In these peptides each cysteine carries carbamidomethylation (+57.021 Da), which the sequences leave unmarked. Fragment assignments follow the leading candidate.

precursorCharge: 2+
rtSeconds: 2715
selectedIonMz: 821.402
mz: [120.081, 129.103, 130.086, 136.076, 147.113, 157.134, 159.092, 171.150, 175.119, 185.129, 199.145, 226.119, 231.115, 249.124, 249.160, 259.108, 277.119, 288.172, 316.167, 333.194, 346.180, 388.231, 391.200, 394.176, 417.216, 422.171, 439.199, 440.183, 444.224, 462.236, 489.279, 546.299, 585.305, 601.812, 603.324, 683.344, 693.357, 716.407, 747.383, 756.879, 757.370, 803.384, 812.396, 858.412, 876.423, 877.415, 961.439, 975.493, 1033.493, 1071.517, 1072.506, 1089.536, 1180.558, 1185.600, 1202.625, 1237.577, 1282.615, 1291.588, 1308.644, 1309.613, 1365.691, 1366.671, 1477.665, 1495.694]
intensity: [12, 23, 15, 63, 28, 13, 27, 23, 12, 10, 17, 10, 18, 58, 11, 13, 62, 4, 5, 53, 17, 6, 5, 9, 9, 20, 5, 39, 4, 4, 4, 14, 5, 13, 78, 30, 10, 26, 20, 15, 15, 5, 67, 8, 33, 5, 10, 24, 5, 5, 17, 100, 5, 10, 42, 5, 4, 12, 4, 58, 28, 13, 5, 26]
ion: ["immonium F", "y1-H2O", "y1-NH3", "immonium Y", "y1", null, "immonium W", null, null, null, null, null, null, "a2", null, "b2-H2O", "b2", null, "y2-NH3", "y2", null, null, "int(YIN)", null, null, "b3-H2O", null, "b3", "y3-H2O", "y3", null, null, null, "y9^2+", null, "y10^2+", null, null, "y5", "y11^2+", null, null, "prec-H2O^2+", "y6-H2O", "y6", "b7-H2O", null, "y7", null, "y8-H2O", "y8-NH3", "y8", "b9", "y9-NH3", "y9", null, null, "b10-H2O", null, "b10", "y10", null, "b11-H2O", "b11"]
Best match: Q(deam)FYINVEREEWK (almost certain)
Modifications: deamidation on Q1 | Elemental formula: C76H108N18O23 | Calculated mass: 1640.7835 Da | Intensity explained: 73% | Measured neutral mass: 1640.789 Da

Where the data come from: Sample source (organism): Homo sapiens. The peptides result from digestion with trypsin. Ion dissociation was performed by HCD.